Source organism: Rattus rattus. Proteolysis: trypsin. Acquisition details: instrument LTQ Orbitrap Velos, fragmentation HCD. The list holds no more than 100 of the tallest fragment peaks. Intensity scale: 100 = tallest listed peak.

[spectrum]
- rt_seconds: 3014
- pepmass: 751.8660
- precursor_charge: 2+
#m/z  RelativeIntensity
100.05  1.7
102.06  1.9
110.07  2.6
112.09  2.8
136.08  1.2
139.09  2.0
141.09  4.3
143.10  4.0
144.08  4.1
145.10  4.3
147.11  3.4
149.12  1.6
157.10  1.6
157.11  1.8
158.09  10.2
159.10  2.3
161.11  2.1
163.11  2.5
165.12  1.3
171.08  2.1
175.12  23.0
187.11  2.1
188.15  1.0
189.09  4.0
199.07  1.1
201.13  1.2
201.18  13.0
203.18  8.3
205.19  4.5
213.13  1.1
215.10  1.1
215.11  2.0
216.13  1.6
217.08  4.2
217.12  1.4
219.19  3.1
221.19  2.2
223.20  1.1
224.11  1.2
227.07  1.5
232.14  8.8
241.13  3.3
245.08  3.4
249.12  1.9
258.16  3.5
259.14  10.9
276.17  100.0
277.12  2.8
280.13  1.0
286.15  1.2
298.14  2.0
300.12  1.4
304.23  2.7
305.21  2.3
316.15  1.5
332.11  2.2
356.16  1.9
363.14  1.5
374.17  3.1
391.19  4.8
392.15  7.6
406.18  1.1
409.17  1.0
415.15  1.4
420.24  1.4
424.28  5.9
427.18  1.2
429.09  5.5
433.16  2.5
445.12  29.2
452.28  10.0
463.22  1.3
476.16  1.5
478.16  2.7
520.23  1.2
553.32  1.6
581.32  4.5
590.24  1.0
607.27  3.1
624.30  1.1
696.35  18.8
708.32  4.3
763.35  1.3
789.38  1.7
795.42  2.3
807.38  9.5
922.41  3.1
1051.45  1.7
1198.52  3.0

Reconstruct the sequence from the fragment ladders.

The precursor sits at m/z 751.8660 with charge 2+, so the neutral mass is 1501.717 Da.

y ladder, read from the C-terminal end, beginning with water plus a proton (19.018):
y1 175.12: +156.10 = R
y2 276.17: +101.05 = T
y3 391.19: +115.02 = D
y4 520.23: +129.04 = E
y5 607.27: +87.04 = S
y6 708.32: +101.05 = T
y7 807.38: +99.06 = V
y8 922.41: +115.03 = D
y9 1051.45: +129.04 = E
Last y -> MH+ (whole peptide): 451.27 = F with the terminal +304.21

Stepping through the b ions from the N-terminus, beginning from a proton (1.007):
b1 452.28: +451.27 = F with the terminal +304.21
b2 581.32: +129.04 = E
b3 696.35: +115.03 = D
b4 795.42: +99.07 = V

The matched peptide is [+304.2054]-FEDVTSEDTR, calculated mass 1501.720 Da.

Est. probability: 0.99
Fragment matches:
276.17 y2
175.12 y1
696.35 b3
259.14 y2-NH3
158.09 y1-NH3
452.28 b1
807.38 y7
424.28 a1
391.19 y3
581.32 b2
708.32 y6
217.08 int SE
189.09 int TS
258.16 y2-H2O
245.08 int ED
922.41 y8
607.27 y5
374.17 y3-NH3
112.09 imm. R-NH3
433.16 int TSED
795.42 b4
305.21 cleaved tag
332.11 int SED
187.11 int DV-CO
171.08 int TS-H2O
298.14 int DVT-H2O
102.06 imm. E
157.11 y1-H2O
1051.45 y9
789.38 y7-H2O
227.07 int ED-H2O
316.15 int DVT
201.13 int VT
520.23 y4
199.07 int SE-H2O
215.10 int DV
590.24 y5-NH3